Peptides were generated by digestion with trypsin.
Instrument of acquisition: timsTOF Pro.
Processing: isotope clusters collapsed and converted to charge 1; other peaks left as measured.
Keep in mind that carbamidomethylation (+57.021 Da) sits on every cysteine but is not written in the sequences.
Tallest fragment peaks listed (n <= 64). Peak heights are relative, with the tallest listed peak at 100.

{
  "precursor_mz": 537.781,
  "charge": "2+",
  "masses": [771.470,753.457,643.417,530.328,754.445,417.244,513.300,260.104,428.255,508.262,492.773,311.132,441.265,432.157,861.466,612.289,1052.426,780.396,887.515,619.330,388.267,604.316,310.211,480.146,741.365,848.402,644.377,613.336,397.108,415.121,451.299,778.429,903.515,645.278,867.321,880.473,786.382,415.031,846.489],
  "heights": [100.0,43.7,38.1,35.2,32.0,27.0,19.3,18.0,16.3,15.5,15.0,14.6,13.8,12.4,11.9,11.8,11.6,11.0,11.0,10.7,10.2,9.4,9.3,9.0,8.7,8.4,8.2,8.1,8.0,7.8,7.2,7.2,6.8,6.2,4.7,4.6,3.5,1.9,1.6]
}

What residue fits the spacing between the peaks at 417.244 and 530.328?
They sit 113.084 apart, and that matches leucine or isoleucine (L/I) (residue mass 113.084).

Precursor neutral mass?
Evaluating 2 × (m/z − 1.00728) gives 1073.547 Da.

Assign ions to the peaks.
ion	m/z
b3-NH3	415.12
y3	417.24
b3	432.16
y4-NH3	513.30
y4	530.33
y5	643.42
y6-H2O	753.46
y6-NH3	754.45
y6	771.47

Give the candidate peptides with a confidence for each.
(+42.01)-M(+15.99)NQLILER (prob. 0.99)

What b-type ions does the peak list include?
b3.

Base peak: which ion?
It is y6 at m/z 771.470: the last 6 residues (QLILER), charge 1+.

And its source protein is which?
cDNA sequence BC002059 (BC002059, Q99M29), residues 1 to 8.